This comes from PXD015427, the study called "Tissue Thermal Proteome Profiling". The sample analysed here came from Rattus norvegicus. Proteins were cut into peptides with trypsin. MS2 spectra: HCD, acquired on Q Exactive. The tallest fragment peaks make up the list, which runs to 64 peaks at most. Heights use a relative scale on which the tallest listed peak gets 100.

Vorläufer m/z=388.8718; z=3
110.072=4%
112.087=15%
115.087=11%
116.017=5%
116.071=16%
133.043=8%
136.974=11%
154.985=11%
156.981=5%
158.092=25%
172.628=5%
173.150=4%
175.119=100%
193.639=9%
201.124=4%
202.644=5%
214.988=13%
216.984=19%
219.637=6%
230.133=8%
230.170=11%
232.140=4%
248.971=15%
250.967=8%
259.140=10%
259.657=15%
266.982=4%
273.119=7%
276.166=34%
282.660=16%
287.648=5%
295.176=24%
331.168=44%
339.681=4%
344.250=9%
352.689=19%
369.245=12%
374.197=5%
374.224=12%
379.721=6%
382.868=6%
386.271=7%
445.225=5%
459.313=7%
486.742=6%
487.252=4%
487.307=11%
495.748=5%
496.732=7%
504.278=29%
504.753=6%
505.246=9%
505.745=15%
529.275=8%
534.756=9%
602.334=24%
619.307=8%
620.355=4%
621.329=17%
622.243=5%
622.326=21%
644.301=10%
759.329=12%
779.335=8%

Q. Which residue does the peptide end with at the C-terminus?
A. That is arginine (R).

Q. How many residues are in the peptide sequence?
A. Residue count: 7.

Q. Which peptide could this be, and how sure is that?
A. (tmt)-RC(cam)DDLTR (90%)

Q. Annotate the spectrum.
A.
- imm(R-NH3), 112.087
- imm(C(cam)), 133.043
- y(1)-NH3, 158.092
- y(1), 175.119
- b(1)^2, 193.639
- tag ion, 230.170
- y(2)-NH3, 259.140
- y(2), 276.166
- b(3)^2, 331.168
- prec-H2O^3, 382.868
- b(1), 386.271
- b(5)^2, 445.225
- b(6)-H2O^2, 486.742
- y(4)-NH3, 487.252
- b(6)^2, 495.748
- y(4), 504.278
- b(2)-NH3, 529.275
- y(5), 619.307
- b(3)-NH3, 644.301
- b(4)-NH3, 759.329
- y(6), 779.335

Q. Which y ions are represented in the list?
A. y1, y2, y4, y5 and y6.

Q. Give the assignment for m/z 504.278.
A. The signal at m/z 504.278 is annotated y(4): the last 4 residues (DLTR), charge 1+.

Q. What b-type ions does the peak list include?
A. b1, b3, b5 and b6.